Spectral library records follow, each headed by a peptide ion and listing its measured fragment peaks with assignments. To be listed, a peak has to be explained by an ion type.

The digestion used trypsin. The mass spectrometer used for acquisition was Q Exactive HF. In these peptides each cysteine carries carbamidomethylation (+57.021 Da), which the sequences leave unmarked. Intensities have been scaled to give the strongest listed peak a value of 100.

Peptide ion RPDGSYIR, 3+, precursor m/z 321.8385
158.0919 / 7 y1-17
175.1186 / 71 y1
254.1602 / 22 b2
271.1752 / 6 y2-17
288.2022 / 100 y2
369.1876 / 31 b3
426.2083 / 30 b4
451.2656 / 45 y3
485.2457 / 6 a5
495.2309 / 13 b5-18
513.2413 / 13 b5
538.2969 / 4 y4
P(correct): 0.99

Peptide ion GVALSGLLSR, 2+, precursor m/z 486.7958
157.0965 / 36 b2
157.1329 / 15 int(AL-28)
175.1182 / 25 y1
183.1118 / 9 int(LS-18)
185.1276 / 7 int(AL)
201.1221 / 9 int(LS)
228.1333 / 53 b3
375.2316 / 2 y3
545.3377 / 34 y5
632.3698 / 100 y6
745.4537 / 32 y7
816.4887 / 45 y8
P(correct): 0.99

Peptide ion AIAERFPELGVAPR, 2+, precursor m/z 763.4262
157.1328 / 47 a2
175.1181 / 100 y1
185.1274 / 30 b2
255.1432 / 55 y2-17
272.1700 / 25 y2
541.3054 / 17 b5
571.3253 / 43 y10^2
612.3807 / 54 y6
838.4752 / 74 y8
914.4710 / 34 b8
985.5411 / 39 y9
1254.6704 / 34 b12
P(correct): 0.99